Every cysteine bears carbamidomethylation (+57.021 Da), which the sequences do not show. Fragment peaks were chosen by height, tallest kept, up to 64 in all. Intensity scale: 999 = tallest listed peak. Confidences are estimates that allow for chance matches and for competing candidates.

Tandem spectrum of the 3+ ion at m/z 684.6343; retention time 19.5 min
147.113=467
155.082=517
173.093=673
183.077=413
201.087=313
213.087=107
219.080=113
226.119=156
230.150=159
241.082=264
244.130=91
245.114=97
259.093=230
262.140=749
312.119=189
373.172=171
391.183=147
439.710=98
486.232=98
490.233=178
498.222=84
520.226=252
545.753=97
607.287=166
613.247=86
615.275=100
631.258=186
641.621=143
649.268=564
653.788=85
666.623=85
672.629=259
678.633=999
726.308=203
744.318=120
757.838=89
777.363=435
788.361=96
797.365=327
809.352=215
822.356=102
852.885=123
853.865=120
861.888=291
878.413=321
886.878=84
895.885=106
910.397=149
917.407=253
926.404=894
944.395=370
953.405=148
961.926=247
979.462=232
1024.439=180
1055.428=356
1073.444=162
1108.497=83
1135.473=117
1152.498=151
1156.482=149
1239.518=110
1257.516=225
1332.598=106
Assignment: EAEEERAEETTKEEEDK
Confidence in the match: very high, 99%
Molecular formula: C81H130N22O40
Theoretical neutral mass: 2050.8815 Da
Explained intensity: 81%
Bonds covered: 14 of 16
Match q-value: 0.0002
Protein: Trichohyalin-like (LOC115580185, A0A671TIU8)
Organism: Sparus aurata
Measured neutral mass: 2050.881 Da
Residues whose order the peaks leave open: E5-R6, A7-E8
Interpreted peaks: 678.633 precursor-H2O^3, 926.404 y15^2, 262.140 y2, 173.093 a2, 649.268 y5, 147.113 y1, 777.363 y6, 183.077 b2-H2O, 944.395 b8, 1055.428 b9-H2O, 797.365 y13^2, 878.413 y7, 201.087 b2, 861.888 y14^2, 241.082 int(EE-H2O), 917.407 y15-H2O^2, 520.226 y4, 961.926 y16^2, 979.462 y8, 259.093 int(EE), 1257.516 b11-H2O, 726.308 b6-H2O, 312.119 b3-H2O, 631.258 y5-H2O, 490.233 y8^2, 373.172 y3-H2O, 1073.444 b9, 230.150 int(TK), 1156.482 b10-H2O, 953.405 b16^2, 391.183 y3, 641.621 y16^3, 852.885 y14-H2O^2, 744.318 b6, 895.885 b15^2, 822.356 b14-H2O^2, 439.710 y7^2, 486.232 int(EERA), 545.753 y9-H2O^2, 245.114 y2-NH3, 788.361 y13-H2O^2, 244.130 y2-H2O, 757.838 b13-H2O^2, 886.878 b15-H2O^2, 1108.497 y9

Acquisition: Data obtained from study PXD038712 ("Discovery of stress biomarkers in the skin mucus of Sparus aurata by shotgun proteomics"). Origin (species): Sparus aurata. Conditions of this sample: material: skin mucus; treatment: hypoxia. The proteins underwent trypsin digestion. Spectra from Q Exactive.